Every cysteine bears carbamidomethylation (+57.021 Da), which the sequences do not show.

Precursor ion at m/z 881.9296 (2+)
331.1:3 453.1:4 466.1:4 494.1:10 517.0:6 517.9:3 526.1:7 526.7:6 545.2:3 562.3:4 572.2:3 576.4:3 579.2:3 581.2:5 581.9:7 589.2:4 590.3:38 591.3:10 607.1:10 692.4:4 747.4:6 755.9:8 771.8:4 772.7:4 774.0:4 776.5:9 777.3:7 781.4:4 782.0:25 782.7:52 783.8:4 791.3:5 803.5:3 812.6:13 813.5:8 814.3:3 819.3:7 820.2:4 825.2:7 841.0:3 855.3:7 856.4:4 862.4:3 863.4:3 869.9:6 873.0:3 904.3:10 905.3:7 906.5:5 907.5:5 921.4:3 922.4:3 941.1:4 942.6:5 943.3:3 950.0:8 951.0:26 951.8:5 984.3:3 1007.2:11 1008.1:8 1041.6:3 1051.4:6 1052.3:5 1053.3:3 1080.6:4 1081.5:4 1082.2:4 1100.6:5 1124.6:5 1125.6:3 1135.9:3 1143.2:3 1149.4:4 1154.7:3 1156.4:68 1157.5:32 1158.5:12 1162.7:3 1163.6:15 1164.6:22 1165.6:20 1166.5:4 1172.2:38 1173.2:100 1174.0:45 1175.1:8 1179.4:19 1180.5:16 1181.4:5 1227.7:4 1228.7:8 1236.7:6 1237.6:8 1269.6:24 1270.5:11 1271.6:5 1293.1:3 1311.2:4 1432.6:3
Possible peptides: {"TDNYIN[Deamidated]GEYFATIIK": 0.95}
Molecular formula: C81H119N17O27 | Theoretical neutral mass: 1761.8461 Da | Precursor mass error: -0.8 ppm | Bonds covered: 7 of 14 | Neutral mass: 1761.845 Da
Ion assignments:
- y10, 1156.4
- b5-NH3, 590.3
- y10+i, 1157.5
- y11, 1269.6
- y11+i, 1270.5
- b5, 607.1
- b5-NH3+i, 591.3
- b4, 494.1
- y7, 855.3
- y7+i, 856.4
- y6, 692.4
- a4, 466.1
- b5-H2O, 589.2
- y5, 545.2
- y9, 1041.6
- y12, 1432.6
- a5, 579.2
- b3, 331.1

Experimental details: Digest: trypsin. Fragmentation type: CID. Fragment m/z values are accurate only to about 0.5.